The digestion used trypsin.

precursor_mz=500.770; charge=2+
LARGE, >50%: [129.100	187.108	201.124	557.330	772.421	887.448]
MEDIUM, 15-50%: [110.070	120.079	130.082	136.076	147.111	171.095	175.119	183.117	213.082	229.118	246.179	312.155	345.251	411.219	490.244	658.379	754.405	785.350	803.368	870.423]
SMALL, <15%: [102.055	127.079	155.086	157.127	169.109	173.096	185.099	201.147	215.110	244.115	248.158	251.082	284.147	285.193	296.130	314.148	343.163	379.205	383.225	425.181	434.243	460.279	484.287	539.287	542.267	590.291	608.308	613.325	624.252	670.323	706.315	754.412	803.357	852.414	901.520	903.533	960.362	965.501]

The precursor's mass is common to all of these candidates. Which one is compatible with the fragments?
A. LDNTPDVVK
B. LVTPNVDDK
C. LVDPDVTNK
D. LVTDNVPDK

Chosen: A (LDNTPDVVK). b and y ions matched to peaks: 10 for A, 2 for B, 2 for C and 2 for D.

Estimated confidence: confident
Fragment annotation: 147.11: y(1), 246.18: y(2), 345.25: y(3), 460.28: y(4), 557.33: y(5), 658.38: y(6), 772.42: y(7), 887.45: y(8), 229.12: b(2), 343.16: b(3), 754.41: y(7)-H2O, 870.42: y(8)-NH3, 201.12: a(2), 312.16: int(PDV)